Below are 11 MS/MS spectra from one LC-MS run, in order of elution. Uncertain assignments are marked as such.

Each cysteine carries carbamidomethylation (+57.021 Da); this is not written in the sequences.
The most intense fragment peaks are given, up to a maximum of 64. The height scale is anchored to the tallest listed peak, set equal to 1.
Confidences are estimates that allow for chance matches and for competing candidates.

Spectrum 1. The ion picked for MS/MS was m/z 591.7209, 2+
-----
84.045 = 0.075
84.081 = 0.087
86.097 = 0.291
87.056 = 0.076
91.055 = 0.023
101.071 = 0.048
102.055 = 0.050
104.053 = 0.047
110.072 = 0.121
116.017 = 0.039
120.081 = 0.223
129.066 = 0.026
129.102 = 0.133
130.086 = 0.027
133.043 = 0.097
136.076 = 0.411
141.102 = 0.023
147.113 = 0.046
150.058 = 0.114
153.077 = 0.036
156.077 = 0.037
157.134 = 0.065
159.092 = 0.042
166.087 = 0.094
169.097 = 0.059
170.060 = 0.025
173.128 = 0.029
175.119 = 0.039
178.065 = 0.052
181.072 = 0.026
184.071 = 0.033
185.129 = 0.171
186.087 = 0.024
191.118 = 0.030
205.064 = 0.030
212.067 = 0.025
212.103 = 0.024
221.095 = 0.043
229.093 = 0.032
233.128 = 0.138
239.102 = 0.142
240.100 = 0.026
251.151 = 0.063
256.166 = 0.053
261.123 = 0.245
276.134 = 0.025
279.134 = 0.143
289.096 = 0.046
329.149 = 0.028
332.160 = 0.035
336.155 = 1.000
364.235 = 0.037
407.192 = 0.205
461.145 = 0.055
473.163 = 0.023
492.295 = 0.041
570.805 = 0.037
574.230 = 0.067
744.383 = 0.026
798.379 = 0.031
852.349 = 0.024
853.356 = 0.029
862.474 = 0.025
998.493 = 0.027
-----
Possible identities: unknown

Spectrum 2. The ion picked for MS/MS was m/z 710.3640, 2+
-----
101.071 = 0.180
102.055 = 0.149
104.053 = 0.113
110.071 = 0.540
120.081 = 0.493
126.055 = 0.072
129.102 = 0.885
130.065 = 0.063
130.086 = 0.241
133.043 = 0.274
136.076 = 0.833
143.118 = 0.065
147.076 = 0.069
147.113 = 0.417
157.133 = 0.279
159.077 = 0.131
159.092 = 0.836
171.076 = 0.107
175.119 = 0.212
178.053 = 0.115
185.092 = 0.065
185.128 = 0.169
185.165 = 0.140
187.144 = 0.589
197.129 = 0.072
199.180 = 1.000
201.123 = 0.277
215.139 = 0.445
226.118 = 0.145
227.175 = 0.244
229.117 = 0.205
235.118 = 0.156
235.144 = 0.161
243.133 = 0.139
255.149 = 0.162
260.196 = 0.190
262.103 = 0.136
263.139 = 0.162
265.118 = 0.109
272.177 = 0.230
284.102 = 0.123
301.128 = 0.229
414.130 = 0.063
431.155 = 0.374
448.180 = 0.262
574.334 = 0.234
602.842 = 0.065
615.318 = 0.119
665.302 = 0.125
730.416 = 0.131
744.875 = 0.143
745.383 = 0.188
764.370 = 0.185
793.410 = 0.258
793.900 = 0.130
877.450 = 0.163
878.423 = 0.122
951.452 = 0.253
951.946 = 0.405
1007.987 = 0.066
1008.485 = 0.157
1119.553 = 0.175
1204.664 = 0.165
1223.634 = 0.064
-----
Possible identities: unassigned

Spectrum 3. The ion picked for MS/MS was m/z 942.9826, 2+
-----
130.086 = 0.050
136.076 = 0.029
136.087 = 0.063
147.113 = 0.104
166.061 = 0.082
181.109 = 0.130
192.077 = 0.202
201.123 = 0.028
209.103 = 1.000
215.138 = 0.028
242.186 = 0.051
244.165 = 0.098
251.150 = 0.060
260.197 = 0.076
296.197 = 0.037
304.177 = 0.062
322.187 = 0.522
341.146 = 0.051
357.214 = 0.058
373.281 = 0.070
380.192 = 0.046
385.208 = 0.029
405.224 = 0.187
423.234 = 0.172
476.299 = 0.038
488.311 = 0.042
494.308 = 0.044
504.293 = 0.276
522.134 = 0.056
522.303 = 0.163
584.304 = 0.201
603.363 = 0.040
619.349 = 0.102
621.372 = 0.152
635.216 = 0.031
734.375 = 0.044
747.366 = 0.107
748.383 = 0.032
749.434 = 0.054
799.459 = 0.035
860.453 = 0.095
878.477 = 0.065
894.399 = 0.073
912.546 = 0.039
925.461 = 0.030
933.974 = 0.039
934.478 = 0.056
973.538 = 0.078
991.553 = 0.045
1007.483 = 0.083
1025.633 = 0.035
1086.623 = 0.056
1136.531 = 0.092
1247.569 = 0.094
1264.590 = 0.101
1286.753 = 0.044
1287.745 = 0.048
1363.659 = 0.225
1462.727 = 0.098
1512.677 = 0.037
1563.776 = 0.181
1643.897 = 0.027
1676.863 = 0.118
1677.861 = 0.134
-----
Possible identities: unknown
Some peaks fit a peptide that may have been co-isolated: LKDLESLLILYPNEPK/2 at m/z 943.04, with y1 147.113, b2 242.186, y2 244.165, b3 357.214, y5 584.304, y6 747.366, b7 799.459, y7 860.453, b8 912.546, y8 973.538, y9 1086.623, y14 1643.897

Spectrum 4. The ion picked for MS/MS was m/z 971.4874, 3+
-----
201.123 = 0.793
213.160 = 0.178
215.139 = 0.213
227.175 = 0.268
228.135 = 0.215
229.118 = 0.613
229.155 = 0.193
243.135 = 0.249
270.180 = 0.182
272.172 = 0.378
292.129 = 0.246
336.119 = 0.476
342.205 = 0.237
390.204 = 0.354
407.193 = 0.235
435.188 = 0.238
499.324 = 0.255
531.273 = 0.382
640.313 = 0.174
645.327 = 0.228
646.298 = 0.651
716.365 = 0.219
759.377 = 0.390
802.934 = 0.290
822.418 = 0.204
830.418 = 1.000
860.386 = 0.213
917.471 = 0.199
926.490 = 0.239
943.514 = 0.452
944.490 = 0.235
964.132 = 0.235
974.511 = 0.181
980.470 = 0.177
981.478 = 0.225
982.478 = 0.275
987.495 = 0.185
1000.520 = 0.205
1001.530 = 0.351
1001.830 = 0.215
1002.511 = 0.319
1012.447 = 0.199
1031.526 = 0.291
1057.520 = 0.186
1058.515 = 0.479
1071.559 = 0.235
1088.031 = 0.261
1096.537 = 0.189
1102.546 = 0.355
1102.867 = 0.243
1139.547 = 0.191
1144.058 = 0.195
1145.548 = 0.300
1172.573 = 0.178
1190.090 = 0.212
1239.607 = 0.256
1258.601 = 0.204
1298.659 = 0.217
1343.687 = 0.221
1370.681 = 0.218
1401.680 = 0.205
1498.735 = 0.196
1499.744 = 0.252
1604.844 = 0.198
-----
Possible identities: no peptide assigned

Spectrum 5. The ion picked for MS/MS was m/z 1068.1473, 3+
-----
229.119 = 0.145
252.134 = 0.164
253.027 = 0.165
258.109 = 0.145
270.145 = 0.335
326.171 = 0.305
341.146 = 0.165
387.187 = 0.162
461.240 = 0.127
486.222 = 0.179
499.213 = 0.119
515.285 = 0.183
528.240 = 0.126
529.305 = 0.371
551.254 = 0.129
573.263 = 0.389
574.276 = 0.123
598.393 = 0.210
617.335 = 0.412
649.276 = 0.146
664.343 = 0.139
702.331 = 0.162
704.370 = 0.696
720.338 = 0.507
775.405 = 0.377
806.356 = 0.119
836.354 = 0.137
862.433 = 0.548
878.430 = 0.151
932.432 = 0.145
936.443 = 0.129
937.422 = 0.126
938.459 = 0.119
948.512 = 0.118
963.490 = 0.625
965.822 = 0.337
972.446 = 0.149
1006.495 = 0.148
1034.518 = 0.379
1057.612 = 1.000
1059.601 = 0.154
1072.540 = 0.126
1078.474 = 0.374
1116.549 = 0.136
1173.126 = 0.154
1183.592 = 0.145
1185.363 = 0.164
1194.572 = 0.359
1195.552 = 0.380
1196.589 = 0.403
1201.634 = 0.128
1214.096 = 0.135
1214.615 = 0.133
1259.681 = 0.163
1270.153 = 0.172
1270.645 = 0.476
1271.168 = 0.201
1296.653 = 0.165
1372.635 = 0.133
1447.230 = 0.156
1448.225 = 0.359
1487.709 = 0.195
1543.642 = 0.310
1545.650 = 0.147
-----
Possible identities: none found

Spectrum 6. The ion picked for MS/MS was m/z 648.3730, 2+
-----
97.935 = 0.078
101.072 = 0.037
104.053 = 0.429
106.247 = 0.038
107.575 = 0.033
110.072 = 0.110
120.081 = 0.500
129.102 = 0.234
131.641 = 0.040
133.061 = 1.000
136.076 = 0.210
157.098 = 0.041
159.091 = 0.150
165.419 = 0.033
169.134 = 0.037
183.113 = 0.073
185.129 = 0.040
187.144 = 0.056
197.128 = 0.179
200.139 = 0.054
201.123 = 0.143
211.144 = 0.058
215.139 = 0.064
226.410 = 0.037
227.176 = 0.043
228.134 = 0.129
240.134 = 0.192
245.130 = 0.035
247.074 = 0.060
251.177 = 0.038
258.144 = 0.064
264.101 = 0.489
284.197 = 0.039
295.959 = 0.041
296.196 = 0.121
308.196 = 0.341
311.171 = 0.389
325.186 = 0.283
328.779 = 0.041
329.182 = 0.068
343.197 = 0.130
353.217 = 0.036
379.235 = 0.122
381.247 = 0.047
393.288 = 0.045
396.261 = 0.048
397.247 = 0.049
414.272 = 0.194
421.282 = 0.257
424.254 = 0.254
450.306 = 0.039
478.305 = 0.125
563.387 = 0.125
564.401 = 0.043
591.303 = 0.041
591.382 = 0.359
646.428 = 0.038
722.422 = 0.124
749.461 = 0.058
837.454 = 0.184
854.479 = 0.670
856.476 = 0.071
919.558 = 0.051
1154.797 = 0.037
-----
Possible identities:
1) AGVTLPPILGIMN | 0.95
Formula: C59H102N14O16S; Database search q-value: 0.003
Assignments:
| m/z | ion |
|---|---|
| 133.061 | y1 |
| 854.479 | y8 |
| 264.101 | y2 |
| 104.053 | immonium M |
| 311.171 | b4-H2O |
| 591.382 | internal PPILGI |
| 308.196 | internal LPP |
| 421.282 | internal LPPI |
| 424.254 | b5-H2O |
| 129.102 | internal GV-CO |
| 240.134 | internal GVT-H2O |
| 837.454 | y8-NH3 |
| 197.128 | internal TL-H2O |
| 201.123 | internal VT |
| 228.134 | b3 |
| 478.305 | internal PPILG |
| 183.113 | internal VT-H2O |
| 329.182 | b4 |
| 215.139 | internal TL |
| 258.144 | internal GVT |
| 247.074 | y2-NH3 |
| 211.144 | internal LP |
| 749.461 | b8 |
| 187.144 | internal TL-CO |
| 200.139 | a3 |
| 919.558 | b10 |
| 381.247 | internal PILG |
| 227.176 | internal IL |
| 157.098 | internal GV |
| 284.197 | internal ILG |
| 101.072 | a2 |
| 245.130 | internal IM |

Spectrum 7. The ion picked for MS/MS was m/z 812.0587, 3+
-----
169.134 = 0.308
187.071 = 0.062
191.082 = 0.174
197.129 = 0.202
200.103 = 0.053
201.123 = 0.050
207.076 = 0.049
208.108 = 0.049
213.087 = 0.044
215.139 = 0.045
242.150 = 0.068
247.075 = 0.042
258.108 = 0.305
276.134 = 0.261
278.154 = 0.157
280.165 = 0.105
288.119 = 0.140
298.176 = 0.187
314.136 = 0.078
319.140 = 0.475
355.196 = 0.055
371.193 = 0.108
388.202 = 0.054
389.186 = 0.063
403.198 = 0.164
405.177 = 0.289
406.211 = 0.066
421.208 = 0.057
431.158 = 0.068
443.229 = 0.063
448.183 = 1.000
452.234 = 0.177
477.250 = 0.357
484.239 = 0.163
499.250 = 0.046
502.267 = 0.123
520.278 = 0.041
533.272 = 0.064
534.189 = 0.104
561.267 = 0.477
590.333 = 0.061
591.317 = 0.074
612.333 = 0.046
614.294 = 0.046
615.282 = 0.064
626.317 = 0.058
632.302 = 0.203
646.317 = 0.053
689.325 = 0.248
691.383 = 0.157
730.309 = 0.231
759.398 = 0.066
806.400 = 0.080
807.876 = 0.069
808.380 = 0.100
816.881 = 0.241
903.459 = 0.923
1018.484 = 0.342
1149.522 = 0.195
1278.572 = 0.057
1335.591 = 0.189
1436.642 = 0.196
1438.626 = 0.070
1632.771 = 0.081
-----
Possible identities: unknown

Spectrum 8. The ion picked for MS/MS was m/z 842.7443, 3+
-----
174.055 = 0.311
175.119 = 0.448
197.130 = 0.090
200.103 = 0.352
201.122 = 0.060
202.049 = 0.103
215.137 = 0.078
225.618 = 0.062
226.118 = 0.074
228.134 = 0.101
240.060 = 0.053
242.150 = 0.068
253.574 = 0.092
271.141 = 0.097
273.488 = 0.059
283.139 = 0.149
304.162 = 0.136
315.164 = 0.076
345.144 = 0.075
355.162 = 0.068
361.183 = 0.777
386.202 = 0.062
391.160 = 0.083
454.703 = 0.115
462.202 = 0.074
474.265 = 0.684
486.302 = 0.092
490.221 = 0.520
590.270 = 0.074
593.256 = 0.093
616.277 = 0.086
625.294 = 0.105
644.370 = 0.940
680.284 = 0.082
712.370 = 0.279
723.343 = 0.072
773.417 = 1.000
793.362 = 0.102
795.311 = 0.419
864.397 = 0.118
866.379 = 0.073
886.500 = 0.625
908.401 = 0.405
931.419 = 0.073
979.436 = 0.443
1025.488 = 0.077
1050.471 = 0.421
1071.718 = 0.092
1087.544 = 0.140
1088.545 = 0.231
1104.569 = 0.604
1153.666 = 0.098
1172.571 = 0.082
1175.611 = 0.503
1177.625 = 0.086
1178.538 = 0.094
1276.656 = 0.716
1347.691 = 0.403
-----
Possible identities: unidentified

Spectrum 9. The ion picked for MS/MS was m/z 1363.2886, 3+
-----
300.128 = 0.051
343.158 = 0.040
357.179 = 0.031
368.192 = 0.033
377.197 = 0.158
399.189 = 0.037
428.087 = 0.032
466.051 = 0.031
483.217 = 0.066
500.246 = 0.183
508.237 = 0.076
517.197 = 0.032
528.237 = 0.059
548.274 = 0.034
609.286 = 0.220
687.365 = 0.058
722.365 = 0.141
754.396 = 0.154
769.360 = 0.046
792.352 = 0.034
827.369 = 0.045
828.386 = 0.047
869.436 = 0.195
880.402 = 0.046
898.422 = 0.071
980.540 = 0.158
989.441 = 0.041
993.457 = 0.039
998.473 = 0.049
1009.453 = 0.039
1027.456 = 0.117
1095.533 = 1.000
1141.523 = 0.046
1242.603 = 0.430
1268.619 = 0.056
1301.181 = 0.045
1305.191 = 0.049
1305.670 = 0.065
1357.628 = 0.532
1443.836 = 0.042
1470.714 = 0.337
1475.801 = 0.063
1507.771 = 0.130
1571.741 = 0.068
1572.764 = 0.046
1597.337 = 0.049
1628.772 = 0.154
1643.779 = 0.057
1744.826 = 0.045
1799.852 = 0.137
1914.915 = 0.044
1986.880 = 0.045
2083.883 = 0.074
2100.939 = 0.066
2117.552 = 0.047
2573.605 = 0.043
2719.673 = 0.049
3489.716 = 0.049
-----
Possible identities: unknown

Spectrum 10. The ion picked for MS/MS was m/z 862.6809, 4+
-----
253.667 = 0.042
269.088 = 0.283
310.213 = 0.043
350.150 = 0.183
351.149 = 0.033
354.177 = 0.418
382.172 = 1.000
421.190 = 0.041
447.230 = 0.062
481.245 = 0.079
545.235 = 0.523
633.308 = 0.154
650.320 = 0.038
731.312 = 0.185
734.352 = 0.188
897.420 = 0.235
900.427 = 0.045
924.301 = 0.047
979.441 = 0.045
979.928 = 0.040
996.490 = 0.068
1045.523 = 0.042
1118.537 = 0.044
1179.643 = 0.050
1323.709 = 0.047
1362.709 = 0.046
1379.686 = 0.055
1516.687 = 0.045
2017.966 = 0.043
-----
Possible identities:
1) SVTEVLDKMDFIIMPVLNADGYVYTWTGNR | 0.60
Assignments:
| m/z | ion |
|---|---|
| 897.420 | y7 |
| 734.352 | y6 |
| 633.308 | y5 |
| 996.490 | y8 |
| 447.230 | y4 |
| 1516.687 | y13 |
| 1118.537 | b10 |

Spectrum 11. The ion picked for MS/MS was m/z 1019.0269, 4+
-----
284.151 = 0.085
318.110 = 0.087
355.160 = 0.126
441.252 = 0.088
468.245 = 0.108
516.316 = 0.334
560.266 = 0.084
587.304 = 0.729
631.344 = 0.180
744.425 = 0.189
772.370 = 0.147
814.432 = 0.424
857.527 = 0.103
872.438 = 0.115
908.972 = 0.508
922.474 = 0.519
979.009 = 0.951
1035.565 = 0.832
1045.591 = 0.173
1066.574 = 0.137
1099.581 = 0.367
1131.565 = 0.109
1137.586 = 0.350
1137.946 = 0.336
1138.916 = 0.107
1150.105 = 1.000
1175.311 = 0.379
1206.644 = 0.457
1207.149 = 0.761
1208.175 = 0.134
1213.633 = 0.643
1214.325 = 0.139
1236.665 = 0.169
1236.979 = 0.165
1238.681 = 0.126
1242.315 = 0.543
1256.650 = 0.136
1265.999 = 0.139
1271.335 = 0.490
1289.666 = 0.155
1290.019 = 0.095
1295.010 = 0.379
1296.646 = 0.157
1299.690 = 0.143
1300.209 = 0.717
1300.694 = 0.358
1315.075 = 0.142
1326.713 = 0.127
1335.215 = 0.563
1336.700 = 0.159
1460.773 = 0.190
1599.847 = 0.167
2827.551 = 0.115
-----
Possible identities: no peptide assigned

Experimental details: The origin of the sample is Nematostella vectensis. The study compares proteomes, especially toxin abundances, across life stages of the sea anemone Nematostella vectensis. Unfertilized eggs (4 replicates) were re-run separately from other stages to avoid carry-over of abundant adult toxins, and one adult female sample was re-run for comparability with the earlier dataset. The proteins underwent trypsin digestion. Tandem mass spectra were obtained on Q Exactive by means of HCD fragmentation.